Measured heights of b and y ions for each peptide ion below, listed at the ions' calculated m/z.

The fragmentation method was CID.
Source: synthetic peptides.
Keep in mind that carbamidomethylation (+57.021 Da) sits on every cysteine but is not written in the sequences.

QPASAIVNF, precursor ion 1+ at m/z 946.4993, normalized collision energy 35
280.13   1 [y(2)]
379.20   3 [y(3)]
455.22   7 [b(5)]
492.28   7 [y(4)]
563.32   3 [y(5)]
568.31   35 [b(6)]
650.35   100 [y(6)]
667.38   56 [b(7)]
721.39   6 [y(7)]
781.42   38 [b(8)]
818.44   4 [y(8)]

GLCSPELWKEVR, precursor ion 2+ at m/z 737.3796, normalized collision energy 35
274.19   26 [y(2)]
331.14   7 [b(3)]
403.23   12 [y(3)]
418.18   3 [b(4)]
480.27   1 [y(7)++]
515.23   3 [b(5)]
528.80   27 [y(8)++]
531.32   22 [y(4)]
536.27   2 [b(9)++]
572.31   26 [y(9)++]
600.79   1 [b(10)++]
644.27   9 [b(6)]
650.32   2 [b(11)++]
652.33   82 [y(10)++]
708.87   13 [y(11)++]
717.40   32 [y(5)]
757.35   6 [b(7)]
830.49   18 [y(6)]
943.43   13 [b(8)]
959.53   9 [y(7)]
1056.58   100 [y(8)]
1071.53   4 [b(9)]
1143.62   45 [y(9)]
1200.57   32 [b(10)]
1299.64   11 [b(11)]
1303.65   8 [y(10)]

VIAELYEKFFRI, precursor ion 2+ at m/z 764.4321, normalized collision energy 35
284.20   5 [b(3)]
288.20   5 [y(2)]
413.24   13 [b(4)]
435.27   15 [y(3)]
501.77   8 [y(7)++]
526.32   6 [b(5)]
558.32   15 [y(8)++]
582.34   49 [y(4)]
620.83   2 [b(10)++]
622.84   15 [y(9)++]
658.36   100 [y(10)++]
689.39   13 [b(6)]
698.88   44 [b(11)++]
710.43   47 [y(5)]
714.90   28 [y(11)++]
818.43   14 [b(7)]
839.48   41 [y(6)]
946.52   5 [b(8)]
1002.54   78 [y(7)]
1093.59   9 [b(9)]
1115.62   33 [y(8)]
1240.66   6 [b(10)]
1244.67   12 [y(9)]
1315.70   31 [y(10)]

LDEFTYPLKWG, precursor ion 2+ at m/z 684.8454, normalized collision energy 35
229.12   8 [b(2)]
262.12   13 [y(2)]
358.16   5 [b(3)]
390.21   15 [y(3)]
432.73   2 [y(7)++]
503.30   7 [y(4)]
505.23   9 [b(4)]
506.27   5 [y(8)++]
554.29   8 [b(9)++]
570.79   7 [y(9)++]
600.35   81 [y(5)]
606.28   10 [b(5)]
628.30   3 [y(10)++]
647.33   100 [b(10)++]
763.41   31 [y(6)]
769.34   33 [b(6)]
864.46   21 [y(7)]
866.39   3 [b(7)]
979.48   12 [b(8)]
1011.53   11 [y(8)]
1107.57   30 [b(9)]
1140.57   7 [y(9)]
1255.60   1 [y(10)]

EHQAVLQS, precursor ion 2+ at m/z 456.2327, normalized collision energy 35
234.11   11 [y(2)]
267.11   2 [b(2)]
339.68   7 [b(6)++]
347.19   24 [y(3)]
391.71   4 [y(7)++]
395.17   31 [b(3)]
403.71   100 [b(7)++]
446.26   1 [y(4)]
466.20   2 [b(4)]
565.27   33 [b(5)]
645.36   3 [y(6)]
678.36   22 [b(6)]
806.42   7 [b(7)]

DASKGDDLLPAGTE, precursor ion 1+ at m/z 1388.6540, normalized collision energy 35
459.22   2 [b(5)]
474.22   12 [y(5)]
574.25   9 [b(6)]
587.30   6 [y(6)]
689.27   17 [b(7)]
700.39   3 [y(7)]
802.36   10 [b(8)]
815.41   1 [y(8)]
915.44   100 [b(9)]
987.46   3 [y(10)]
1012.49   4 [b(10)]
1083.53   18 [b(11)]
1115.56   8 [y(11)]
1140.55   9 [b(12)]
1202.59   11 [y(12)]
1241.60   19 [b(13)]
1273.63   25 [y(13)]

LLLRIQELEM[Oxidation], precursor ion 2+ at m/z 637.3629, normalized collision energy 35
227.18   6 [b(2)]
295.10   33 [y(2)]
408.18   39 [y(3)]
433.78   3 [b(7)++]
490.32   8 [b(8)++]
496.36   14 [b(4)]
524.28   6 [y(8)++]
537.22   56 [y(4)]
554.84   22 [b(9)++]
609.44   28 [b(5)]
665.28   14 [y(5)]
737.50   81 [b(6)]
778.37   11 [y(6)]
866.55   61 [b(7)]
934.47   8 [y(7)]
979.63   100 [b(8)]
1047.55   14 [y(8)]
1108.67   92 [b(9)]